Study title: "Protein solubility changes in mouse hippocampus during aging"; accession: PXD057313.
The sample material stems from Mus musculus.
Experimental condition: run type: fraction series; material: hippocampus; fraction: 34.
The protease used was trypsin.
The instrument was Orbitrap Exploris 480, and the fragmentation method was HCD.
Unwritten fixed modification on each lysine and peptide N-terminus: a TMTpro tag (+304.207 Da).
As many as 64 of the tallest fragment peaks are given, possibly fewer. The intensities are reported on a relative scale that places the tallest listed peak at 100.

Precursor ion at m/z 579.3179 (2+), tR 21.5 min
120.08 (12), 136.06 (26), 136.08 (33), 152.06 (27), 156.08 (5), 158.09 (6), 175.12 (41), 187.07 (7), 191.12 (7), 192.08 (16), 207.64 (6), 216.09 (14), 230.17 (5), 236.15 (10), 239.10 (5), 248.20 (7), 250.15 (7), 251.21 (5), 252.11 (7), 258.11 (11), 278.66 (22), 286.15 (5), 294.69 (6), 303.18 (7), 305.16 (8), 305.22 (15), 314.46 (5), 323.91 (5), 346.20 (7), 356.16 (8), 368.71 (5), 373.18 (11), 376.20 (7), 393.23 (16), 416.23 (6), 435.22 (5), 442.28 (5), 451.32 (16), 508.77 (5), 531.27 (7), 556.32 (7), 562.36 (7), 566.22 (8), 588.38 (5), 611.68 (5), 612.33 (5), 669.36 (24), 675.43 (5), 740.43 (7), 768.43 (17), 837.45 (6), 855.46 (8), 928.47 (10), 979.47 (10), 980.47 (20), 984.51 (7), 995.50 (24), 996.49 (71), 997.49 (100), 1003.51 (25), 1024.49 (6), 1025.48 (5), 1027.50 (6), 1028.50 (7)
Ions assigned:
175.12,y1
303.18,y2
612.33,b3
669.36,b4
768.43,b5
855.46,b6
158.09,y1-NH3
286.15,y2-NH3
373.18,y3-NH3
837.45,b6-H2O
740.43,a5
136.08,immonium Y
305.22,intact tag
Matches:
  SGYGVSQR	98%
PTMs: only the fixed ones
Monoisotopic mass: 1156.6161 Da
Matched intensity: 23%
Cleavages seen: 5 of 7
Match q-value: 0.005
Protein match: Junctophilin-4 (Jph4, Q80WT0)
Position in protein: 292-299
Species: Mus musculus
Neutral mass: 1156.621 Da
Order not fixed by the main ion series: S1-Y3